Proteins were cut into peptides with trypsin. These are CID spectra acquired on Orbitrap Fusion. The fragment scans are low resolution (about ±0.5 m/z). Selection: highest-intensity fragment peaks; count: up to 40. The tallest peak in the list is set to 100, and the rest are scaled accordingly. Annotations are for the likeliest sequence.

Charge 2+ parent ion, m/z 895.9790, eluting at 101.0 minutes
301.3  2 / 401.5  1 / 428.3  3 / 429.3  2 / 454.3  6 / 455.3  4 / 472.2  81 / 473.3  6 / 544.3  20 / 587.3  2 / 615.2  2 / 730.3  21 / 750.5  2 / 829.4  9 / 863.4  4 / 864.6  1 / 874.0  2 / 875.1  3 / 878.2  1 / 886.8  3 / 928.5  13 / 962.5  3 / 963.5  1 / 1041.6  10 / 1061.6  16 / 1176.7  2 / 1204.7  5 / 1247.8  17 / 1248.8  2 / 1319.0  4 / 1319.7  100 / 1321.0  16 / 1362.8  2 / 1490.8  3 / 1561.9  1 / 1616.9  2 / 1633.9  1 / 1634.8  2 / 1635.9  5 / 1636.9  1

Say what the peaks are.
mz,ion
1319.7,b11
472.2,y4
730.3,b6
544.3,b4
1247.8,y11
1061.6,y9
928.5,b8
1041.6,b9
829.4,b7
473.3,y4 isotope
454.3,y4-H2O
1204.7,b10
863.4,y7
962.5,y8
1490.8,y14
886.8,precursor-H2O++
1362.8,y12
750.5,y6
1248.8,y11 isotope
301.3,b1
1616.9,b14
963.5,y8 isotope
864.6,y7 isotope

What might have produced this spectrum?
[+229.1629]-AGADADVVIYDPTVR
How sure: 99%

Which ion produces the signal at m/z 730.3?
What appears at m/z 730.3 is b6, namely the first 6 residues (AGADAD), charge 1+.